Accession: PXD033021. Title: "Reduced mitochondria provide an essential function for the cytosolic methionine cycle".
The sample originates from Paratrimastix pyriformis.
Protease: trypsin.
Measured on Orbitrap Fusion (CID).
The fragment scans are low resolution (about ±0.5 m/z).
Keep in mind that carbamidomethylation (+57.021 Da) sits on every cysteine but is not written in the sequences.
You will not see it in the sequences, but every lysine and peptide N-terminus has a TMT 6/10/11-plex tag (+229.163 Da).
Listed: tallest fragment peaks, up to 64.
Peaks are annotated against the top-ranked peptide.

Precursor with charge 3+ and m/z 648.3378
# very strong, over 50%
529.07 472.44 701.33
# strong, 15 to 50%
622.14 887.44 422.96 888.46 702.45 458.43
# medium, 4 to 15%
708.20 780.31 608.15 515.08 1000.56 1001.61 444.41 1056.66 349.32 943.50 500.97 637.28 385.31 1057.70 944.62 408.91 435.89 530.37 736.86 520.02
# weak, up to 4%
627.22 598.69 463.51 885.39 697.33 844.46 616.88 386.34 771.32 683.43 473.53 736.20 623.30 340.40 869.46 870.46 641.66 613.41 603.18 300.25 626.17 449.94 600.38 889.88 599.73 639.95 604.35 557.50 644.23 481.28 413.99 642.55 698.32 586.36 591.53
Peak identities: 385.31 -> y(3)+, 701.33 -> y(7)+, 887.44 -> y(8)+, 444.41 -> y(8)++, 1000.56 -> y(9)+, 500.97 -> y(9)++, 697.33 -> b(4)+, 349.32 -> b(4)++, 844.46 -> b(5)+, 422.96 -> b(5)++, 943.50 -> b(6)+, 1056.66 -> b(7)+, 529.07 -> b(7)++, 622.14 -> b(8)++, 708.20 -> b(10)++, 736.86 -> b(11)++, 780.31 -> b(12)++, 683.43 -> y(7)-H2O+, 472.44 -> y(4)+ or b(6)++, 386.34 -> y(3)+ isotope, 698.32 -> b(4)+ isotope, 702.45 -> y(7)+ isotope, 944.62 -> b(6)+ isotope, 1057.70 -> b(7)+ isotope
First choice: NHTDFVIWGDGSPLR
Match probability: 0.99
Monoisotopic mass: 1941.9900 Da
Mass error: +0.8 ppm
Explained intensity: 75%
Bonds covered: 8 of 14
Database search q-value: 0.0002
Taxon: Paratrimastix pyriformis
Neutral mass: 1941.992 Da
Order not shown by the fragments: N1-D4, G9-D10, P13-R15